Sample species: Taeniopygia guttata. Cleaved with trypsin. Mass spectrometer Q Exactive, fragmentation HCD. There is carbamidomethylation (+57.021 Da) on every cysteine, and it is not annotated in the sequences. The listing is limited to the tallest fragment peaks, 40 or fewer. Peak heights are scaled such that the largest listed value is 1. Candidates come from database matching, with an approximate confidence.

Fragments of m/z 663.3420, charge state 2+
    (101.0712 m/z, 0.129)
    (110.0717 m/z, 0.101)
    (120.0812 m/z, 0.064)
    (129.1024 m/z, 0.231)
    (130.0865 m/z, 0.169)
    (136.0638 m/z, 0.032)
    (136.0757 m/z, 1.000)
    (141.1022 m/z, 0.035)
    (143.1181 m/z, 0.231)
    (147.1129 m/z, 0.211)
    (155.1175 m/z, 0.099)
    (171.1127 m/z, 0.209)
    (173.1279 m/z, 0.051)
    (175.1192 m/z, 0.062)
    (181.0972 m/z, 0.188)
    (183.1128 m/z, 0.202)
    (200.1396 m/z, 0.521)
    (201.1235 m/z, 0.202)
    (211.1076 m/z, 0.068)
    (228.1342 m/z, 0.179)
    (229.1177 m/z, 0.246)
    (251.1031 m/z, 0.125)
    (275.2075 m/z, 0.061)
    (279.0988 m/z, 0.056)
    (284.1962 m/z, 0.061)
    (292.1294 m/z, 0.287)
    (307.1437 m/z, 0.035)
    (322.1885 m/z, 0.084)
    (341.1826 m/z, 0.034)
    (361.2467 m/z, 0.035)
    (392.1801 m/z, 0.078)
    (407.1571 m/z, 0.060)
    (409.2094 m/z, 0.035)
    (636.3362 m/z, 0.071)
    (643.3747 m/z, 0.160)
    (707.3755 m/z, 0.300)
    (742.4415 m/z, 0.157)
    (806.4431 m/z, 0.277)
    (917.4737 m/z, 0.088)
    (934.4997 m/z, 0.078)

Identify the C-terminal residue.
Residue: lysine (K).

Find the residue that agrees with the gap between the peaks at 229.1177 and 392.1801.
The spacing comes out at 163.0624. That corresponds to tyrosine (Y), residue mass 163.0633.

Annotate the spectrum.
mz,ion
147.11,y1
361.25,y3
636.34,y5
707.38,y6
806.44,y7
934.50,y8
229.12,b2
392.18,b3
129.10,y1-H2O
130.09,y1-NH3
643.37,y6-CH4SO
742.44,y7-CH4SO
917.47,y8-NH3
211.11,b2-H2O
201.12,a2
143.12,internal VA-CO
171.11,internal VA
200.14,internal QV-CO
228.13,internal QV
251.10,internal DY-CO
279.10,internal DY
292.13,internal YQ
407.16,internal DYQ
101.07,imm(Q)
136.08,imm(Y)

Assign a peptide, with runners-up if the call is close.
LDYQVAM(ox)QTLK
Certainty: confident
Other possibilities: n/a